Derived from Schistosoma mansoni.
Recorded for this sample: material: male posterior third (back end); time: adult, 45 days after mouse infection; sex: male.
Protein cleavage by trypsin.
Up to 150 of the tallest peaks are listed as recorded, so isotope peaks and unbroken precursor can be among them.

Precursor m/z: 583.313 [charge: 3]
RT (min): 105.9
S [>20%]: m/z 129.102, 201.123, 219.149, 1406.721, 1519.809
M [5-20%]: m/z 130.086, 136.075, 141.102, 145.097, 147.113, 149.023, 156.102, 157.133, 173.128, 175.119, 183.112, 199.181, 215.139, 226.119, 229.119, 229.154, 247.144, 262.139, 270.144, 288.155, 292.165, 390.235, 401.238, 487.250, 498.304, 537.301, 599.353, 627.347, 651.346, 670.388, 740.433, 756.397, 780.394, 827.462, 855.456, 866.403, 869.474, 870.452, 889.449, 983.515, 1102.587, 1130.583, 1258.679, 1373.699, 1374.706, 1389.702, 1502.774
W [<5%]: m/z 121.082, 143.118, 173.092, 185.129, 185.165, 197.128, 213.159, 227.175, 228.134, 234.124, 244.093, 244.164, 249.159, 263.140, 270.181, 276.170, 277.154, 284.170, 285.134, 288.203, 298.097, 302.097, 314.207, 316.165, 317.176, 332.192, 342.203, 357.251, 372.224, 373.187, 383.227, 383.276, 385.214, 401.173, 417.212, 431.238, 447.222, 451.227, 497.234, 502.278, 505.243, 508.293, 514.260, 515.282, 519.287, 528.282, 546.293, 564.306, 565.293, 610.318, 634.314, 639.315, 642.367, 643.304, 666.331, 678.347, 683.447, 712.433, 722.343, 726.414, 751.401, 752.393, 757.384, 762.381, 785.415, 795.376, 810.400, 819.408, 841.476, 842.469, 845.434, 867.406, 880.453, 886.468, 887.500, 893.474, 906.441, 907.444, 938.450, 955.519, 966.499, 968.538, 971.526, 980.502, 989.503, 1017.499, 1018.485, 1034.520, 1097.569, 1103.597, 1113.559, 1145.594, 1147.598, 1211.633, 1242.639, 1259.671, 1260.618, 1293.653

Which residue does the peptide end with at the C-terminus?
K, lysine.

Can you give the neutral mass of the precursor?
Result 1746.917 Da; calc: (m/z − 1.00728) × 3.

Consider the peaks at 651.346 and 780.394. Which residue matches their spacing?
Subtraction gives 129.048, which matches the residue mass of glutamate (E) (129.043).

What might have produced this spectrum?
DIILRDELENFKDK (99%)

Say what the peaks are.
a2 201.123 | y12 1519.809 | y1-H2O 129.102 | y11 1406.721 | b7 855.456 | b2 229.119 | y2 262.139 | y12-NH3 1502.774 | y1 147.113 | a7 827.462 | y1-NH3 130.086 | y5 651.346 | y3 390.235 | y4 537.301 | y11-NH3 1389.702 | y6 780.394 | int(ILRD) 498.304 | y10 1293.653 | int(LRDE) 514.260 | b8 968.538 | y5-H2O++ 317.176 | y5-NH3 634.314 | b3 342.203 | b6 726.414 | y6-H2O 762.381 | y2 isotope 263.140 | b9 1097.569 | y12-H2O++ 751.401 | int(NFKD) 505.243 | y3-H2O 372.224 | a3 314.207 | int(ILR) 383.276 | y4-H2O 519.287 | y7 893.474 | b10 1211.633

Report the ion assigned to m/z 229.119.
The peak at m/z 229.119 belongs to b2, i.e. the first 2 residues (DI), charge 1+.